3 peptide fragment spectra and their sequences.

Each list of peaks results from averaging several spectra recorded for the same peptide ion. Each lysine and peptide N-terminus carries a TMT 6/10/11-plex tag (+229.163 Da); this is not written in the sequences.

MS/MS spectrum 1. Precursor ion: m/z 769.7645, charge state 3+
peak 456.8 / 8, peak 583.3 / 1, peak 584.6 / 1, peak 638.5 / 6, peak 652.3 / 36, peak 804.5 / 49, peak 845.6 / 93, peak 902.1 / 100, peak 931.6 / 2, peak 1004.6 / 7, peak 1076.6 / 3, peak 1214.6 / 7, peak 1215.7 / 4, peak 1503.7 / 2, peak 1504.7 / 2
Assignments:
ion	m/z
y4	804.5
y6 +SL	1004.6
y8 +PI	1214.6
b3 +HSE	583.3
b9(2+)	652.3
b11 +SL	1503.7
b12(2+) +W	845.6
b13(2+) +I	902.1
b6-H2O(2+)	456.8
y8 M+1	1215.7
b11 M+1	1504.7
Proposed sequence: HSEFISYPISLWIEK
Probability: 0.90
Other contenders: none

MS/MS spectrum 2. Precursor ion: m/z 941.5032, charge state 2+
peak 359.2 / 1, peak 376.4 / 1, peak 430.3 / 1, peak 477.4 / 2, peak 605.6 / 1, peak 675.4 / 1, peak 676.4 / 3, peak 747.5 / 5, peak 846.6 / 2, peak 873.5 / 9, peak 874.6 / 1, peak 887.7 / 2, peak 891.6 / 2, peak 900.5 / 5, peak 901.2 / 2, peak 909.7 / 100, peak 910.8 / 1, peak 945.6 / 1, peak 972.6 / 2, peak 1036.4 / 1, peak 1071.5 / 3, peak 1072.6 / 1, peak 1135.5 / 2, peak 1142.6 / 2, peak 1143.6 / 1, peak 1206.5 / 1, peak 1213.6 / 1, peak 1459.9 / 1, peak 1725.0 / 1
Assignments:
ion	m/z
y1 +K	376.4
y4 +AQT	676.4
y5 +A	747.5
y6 +V	846.6
b5	675.4
b9	1135.5
Proposed sequence: EAGSTM(+15.99)DVVAAQTK
Probability: 0.90
Other contenders: none

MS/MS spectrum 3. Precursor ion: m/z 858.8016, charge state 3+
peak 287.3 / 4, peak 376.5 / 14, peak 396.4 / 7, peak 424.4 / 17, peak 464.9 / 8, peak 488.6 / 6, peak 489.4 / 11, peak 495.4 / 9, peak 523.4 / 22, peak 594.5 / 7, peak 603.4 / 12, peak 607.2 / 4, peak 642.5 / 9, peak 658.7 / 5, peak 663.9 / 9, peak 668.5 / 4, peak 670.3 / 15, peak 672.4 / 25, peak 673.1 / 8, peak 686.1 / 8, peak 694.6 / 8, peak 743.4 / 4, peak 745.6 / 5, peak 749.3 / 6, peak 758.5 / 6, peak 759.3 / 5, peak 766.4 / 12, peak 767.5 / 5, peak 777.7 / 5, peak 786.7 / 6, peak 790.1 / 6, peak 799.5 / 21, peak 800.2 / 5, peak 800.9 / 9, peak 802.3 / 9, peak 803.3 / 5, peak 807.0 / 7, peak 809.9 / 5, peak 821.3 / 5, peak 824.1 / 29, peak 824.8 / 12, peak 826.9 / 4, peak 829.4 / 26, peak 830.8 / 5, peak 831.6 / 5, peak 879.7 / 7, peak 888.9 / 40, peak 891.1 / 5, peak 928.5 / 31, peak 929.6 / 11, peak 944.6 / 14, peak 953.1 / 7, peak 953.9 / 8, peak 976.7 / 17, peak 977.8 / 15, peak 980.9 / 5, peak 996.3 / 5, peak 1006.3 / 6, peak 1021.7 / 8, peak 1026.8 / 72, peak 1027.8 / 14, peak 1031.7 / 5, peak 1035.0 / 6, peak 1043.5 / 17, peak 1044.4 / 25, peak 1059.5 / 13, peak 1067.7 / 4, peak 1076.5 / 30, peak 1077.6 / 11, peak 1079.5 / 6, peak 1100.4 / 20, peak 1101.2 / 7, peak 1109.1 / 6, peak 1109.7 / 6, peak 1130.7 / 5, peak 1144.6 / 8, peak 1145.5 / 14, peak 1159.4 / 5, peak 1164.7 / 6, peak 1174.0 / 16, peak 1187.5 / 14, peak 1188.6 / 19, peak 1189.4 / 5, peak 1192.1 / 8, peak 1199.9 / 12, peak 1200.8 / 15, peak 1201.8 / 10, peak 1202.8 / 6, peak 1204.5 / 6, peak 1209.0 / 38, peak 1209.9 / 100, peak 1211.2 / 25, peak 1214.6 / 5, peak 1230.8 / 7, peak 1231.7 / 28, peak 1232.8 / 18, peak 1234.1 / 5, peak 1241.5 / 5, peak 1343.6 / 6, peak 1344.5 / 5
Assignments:
ion	m/z
y2 +IK	489.4
y3 +N	603.4
y4 +Y	766.4
y6 +PL	976.7
y9 +PGT	1231.7
y10(2+) +R	694.6
y11(2+) +Q	758.5
y12(2+) +M	824.1
y13(2+) +E	888.9
y14(2+) +E	953.1
y15(2+) +F	1026.8
y16(2+) +V	1076.5
y17(2+) +H	1144.6
b1 +G	287.3
b2 +H	424.4
b3 +V	523.4
b4 +F	670.3
b5 +E	799.5
b6 +E	928.5
b6(2+)	464.9
b7 +M	1059.5
b8 +Q	1187.5
b9 +R	1343.6
b9(2+)	672.4
b16(2+)	1043.5
b17(2+) +I	1100.4
a2	396.4
a3	495.4
y4 M+1	767.5
b6 M+1	929.6
y9 M+1	1232.8
b9 M+1	1344.5
Proposed sequence: GHVFEEMQRPGTPLYNIK
Probability: 0.99
Other contenders: none

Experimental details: The sample derives from Zea mays. The method of fragmentation was CID. MS2 resolution: low (0.5 m/z tolerance).